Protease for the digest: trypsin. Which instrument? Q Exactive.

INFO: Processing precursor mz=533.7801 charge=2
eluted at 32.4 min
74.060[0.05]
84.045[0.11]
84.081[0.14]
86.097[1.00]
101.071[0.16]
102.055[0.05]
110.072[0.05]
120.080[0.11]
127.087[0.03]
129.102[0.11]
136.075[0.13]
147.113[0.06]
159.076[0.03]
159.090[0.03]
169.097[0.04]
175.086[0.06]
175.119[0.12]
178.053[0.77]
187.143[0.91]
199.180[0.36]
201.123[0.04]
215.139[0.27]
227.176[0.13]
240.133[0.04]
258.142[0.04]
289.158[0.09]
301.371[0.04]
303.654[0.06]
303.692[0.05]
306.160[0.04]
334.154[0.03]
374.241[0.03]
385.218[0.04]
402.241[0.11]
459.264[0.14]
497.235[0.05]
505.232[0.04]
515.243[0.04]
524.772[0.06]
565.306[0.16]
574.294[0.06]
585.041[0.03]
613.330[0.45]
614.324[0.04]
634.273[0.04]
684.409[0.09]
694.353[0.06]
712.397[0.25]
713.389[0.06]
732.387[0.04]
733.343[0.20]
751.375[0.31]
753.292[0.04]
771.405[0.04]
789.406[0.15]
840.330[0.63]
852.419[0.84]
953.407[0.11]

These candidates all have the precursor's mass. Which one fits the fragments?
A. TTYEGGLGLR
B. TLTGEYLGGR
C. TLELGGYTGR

B

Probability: 0.99
Labelled peaks: 74.06 = a1 | 84.05 = imm E-H2O | 86.10 = imm L/I | 102.06 = imm E | 136.08 = imm Y | 159.08 = int TG | 175.12 = y1 | 187.14 = a2 | 215.14 = b2 | 289.16 = y3 | 385.22 = y4-NH3 | 402.24 = y4 | 524.77 = precursor-H2O++ | 565.31 = y5 | 694.35 = y6 | 751.38 = y7 | 852.42 = y8
Further peaks fit a co-eluting peptide: RVEVEVVGTQEVQK (3+, m/z 533.96): 147.11 = y1 | 374.24 = y3 | 613.33 = b5 | 712.40 = b6 | 732.39 = y6 | 789.41 = y7